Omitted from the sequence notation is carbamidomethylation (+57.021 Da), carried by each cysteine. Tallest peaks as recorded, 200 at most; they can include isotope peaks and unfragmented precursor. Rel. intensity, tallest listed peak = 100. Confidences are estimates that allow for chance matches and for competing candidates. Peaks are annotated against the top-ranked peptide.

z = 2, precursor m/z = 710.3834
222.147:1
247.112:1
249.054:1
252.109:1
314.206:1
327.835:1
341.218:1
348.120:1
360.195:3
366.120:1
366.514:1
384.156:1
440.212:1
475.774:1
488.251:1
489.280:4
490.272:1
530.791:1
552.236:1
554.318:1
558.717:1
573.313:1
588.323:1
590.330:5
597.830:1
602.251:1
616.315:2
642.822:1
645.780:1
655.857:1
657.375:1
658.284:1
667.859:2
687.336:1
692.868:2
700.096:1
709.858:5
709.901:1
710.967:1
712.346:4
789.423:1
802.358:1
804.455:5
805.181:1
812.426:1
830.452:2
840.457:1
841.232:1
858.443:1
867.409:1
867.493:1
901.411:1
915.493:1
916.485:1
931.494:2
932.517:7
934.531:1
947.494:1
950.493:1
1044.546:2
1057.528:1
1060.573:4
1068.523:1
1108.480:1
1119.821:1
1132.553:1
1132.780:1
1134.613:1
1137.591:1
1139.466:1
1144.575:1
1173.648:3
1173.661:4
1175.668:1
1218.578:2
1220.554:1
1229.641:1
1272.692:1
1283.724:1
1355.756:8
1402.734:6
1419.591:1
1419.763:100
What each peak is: 489.280 -> y4; 590.330 -> y5; 804.455 -> y6; 932.517 -> y7; 1060.573 -> y8; 530.791 -> y8++; 1173.661 -> y9; 247.112 -> b2; 360.195 -> b3; 488.251 -> b4; 616.315 -> b5; 830.452 -> b6; 931.494 -> b7; 1132.553 -> b9; 915.493 -> y7-NH3; 812.426 -> b6-H2O; 867.493 -> b7-CH4SO; 588.323 -> a5; 1419.763 -> precursor; 341.218 -> VLQ internal
Possible peptides:
* M(+15.99)VLQQK(+86.04)TSNLR, 0.90
PTMs: oxidation on M1 and hydroxyisobutyrylation on K6; Molecular formula: C59H106N18O20S; Mass error: -2.0 ppm; Bond coverage: 7 of 10; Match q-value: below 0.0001; Protein match: Acyl-coenzyme A synthetase ACSM1, mitochondrial (Acsm1, Q91VA0); Measured neutral mass: 1418.752 Da; Stretches of unproven order: M1-V2, S8-N9, L10-R11

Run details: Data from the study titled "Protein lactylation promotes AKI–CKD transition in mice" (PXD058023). The material is from Mus musculus. Conditions of this sample: material: kidney. Digestion enzyme: trypsin. These spectra were measured on timsTOF Pro. The software merged each recognised isotope cluster into one peak at charge 1.